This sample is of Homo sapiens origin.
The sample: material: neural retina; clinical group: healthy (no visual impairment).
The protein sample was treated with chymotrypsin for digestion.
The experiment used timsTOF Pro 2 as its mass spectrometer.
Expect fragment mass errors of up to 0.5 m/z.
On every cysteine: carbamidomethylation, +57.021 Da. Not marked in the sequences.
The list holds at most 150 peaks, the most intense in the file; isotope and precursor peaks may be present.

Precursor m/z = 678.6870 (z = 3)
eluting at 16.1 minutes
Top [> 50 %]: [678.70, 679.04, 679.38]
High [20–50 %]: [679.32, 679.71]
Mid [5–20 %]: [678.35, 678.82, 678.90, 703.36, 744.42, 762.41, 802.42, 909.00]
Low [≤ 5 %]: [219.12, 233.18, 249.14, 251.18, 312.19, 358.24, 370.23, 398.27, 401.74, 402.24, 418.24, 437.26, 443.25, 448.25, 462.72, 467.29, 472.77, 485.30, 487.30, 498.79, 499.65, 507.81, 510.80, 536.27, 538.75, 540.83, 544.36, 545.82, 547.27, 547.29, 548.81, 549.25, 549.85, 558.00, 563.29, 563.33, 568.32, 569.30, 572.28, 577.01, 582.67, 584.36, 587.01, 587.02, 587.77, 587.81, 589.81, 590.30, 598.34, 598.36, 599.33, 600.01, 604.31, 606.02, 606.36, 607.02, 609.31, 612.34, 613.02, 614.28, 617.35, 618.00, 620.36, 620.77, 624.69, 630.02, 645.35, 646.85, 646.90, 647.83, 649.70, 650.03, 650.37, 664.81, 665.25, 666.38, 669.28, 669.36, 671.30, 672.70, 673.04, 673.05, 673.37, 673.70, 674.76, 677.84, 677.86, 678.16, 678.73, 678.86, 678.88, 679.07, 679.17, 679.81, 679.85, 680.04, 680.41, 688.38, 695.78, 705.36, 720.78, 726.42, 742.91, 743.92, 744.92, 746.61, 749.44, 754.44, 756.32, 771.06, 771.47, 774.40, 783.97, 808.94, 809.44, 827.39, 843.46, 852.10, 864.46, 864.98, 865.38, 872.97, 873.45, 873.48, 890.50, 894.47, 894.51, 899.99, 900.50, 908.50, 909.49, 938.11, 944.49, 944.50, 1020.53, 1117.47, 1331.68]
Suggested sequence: SMAKEGVVAAAEKTKQGVTE [confident, 99%]
Precursor mass error: -3.5 ppm; Matched intensity: 11%; From protein: Beta-synuclein (SNCB, Q16143); Organism: Homo sapiens; Neutral mass: 2033.039 Da; Termini: one end was not made by the enzyme; Stretches of unproven order: S1-M2, A11-E12, T14-V18
Fragment assignments:
m/z 703.36: b7
m/z 762.41: y7
m/z 802.42: b8
m/z 744.42: y15²⁺
m/z 908.50: y18²⁺
m/z 606.02: y18³⁺
m/z 808.94: y16²⁺
m/z 472.77: b10²⁺
m/z 630.02: b19³⁺
m/z 890.50: y8
m/z 673.04: parent-H2O³⁺
m/z 249.14: y2
m/z 547.27: b5
m/z 545.82: y10²⁺
m/z 944.49: b10
m/z 604.31: b6
m/z 1331.68: y13
m/z 872.97: y17²⁺
m/z 219.12: b2
m/z 418.24: b4